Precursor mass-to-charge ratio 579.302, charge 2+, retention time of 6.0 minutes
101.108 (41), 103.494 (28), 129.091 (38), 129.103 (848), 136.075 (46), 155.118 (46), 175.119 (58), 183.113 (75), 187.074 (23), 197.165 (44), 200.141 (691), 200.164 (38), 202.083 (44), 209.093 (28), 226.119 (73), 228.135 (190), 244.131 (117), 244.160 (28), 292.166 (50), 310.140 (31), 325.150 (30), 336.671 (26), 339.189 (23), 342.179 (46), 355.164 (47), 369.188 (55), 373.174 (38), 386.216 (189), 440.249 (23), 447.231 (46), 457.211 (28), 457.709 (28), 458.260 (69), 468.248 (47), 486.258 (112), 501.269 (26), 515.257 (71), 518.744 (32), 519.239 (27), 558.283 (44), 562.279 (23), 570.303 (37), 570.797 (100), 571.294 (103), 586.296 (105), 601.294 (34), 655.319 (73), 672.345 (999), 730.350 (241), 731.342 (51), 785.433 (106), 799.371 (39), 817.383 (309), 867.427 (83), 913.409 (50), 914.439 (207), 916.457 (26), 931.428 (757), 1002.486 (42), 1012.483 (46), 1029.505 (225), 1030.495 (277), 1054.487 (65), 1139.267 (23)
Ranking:
1. KDELPQSGAGR [0.99]
Mods: none
Elemental formula: C47H80N16O18
Theoretical neutral mass: 1156.5836 Da
Bonds covered: 6 of 10
From protein: Stage IV sporulation protein A (DEACI_2607, A0A8S0Y3G1)
Protein positions: 56-66
Taxon: Acididesulfobacillus acetoxydans
Order not shown by the fragments: P5-Q6, S7-G10
Ions assigned: a(1)+ 101.108; y(1)+ 175.119; b(2)-H2O+ 226.119; b(2)+ 244.131; y(7)++ 336.671; b(3)-H2O+ 355.164; b(3)+ 373.174; y(5)+ 447.231; a(4)+ 458.260; b(4)-H2O+ 468.248; b(4)+ 486.258; y(10)++ 515.257; parent-H2O++ 570.303; parent-NH3++ 570.797; parent-NH3++ isotope 571.294; y(7)-NH3+ 655.319; y(7)+ 672.345; y(8)+ 785.433; y(10)-NH3+ 1012.483; y(10)+ 1029.505

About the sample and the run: Source species: Acididesulfobacillus acetoxydans. Conditions of this sample: strain: DSM 29876; material: cells; medium: anoxic basal medium with glycerol and yeast extract; time: mid-exponential phase; treatment: sulfate as electron acceptor (20 mM sulfate). Proteins were subjected to digestion with trypsin. MS/MS on Orbitrap Exploris 480, fragmentation by HCD.